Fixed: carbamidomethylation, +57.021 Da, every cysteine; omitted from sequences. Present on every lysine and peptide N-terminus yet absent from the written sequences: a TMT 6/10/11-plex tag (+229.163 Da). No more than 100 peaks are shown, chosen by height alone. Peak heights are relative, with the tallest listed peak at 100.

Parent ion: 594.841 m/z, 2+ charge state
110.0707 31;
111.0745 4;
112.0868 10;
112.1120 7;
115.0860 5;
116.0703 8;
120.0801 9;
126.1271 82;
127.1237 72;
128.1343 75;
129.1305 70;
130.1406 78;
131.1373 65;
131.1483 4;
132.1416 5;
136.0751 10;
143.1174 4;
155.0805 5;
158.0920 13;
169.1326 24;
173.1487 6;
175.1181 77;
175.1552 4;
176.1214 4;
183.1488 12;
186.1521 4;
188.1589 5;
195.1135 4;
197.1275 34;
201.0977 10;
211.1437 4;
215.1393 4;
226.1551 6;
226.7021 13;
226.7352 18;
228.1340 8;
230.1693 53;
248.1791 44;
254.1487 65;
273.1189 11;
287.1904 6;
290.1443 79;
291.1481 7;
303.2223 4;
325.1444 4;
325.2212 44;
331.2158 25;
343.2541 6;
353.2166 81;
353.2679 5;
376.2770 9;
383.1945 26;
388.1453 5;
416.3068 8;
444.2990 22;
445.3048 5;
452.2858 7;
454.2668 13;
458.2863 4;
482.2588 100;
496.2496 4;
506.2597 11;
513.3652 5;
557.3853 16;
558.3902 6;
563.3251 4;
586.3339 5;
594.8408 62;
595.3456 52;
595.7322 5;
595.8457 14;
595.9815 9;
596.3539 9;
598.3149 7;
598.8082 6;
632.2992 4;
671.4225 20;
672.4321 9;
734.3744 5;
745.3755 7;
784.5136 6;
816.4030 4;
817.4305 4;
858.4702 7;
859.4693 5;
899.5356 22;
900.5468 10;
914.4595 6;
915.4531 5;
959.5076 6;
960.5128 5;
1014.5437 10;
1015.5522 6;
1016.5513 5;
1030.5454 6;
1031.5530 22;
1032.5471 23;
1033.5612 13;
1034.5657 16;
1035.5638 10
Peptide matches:
1) TIINLDDR (confidence 0.99)
Mods: only the fixed ones
Formula: C48[13C]4H90N13[15N]O17
Calculated mass: 1187.6713 Da
Cleavages seen: 7 of 7
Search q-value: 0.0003
Measured neutral mass: 1187.667 Da
Order not shown by the fragments: none
Peak annotations: immonium R-NH3 at 112.0868, reporter at 126.1271, reporter at 127.1237, reporter at 128.1343, reporter at 129.1305, reporter at 130.1406, reporter at 131.1373, reporter at 131.1483, reporter M+1 at 132.1416, y1-NH3 at 158.0920, y1 at 175.1181, y1 M+1 at 176.1214, cleaved tag at 230.1693, y2-NH3 at 273.1189, y2 at 290.1443, y2 M+1 at 291.1481, a1 at 303.2223, b1 at 331.2158, y3-NH3 at 388.1453, a2 at 416.3068, b2 at 444.2990, b2 M+1 at 445.3048, b3 at 557.3853, b3 M+1 at 558.3902, precursor-NH3²⁺ at 586.3339, precursor²⁺ at 594.8408, precursor²⁺ M+1 at 595.3456, precursor²⁺ M+2 at 595.8457, precursor²⁺ M+3 at 596.3539, y5 at 632.2992, b4 at 671.4225, b4 M+1 at 672.4321, y6 at 745.3755, b5 at 784.5136, y7 at 858.4702, y7 M+1 at 859.4693, b6 at 899.5356, b6 M+1 at 900.5468, b7 at 1014.5437, b7 M+1 at 1015.5522, b7 M+2 at 1016.5513

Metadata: The biological source of the sample is Arabidopsis thaliana. Sample conditions: material: whole seedlings. Enzyme: trypsin. Acquisition details: instrument Q Exactive, fragmentation HCD.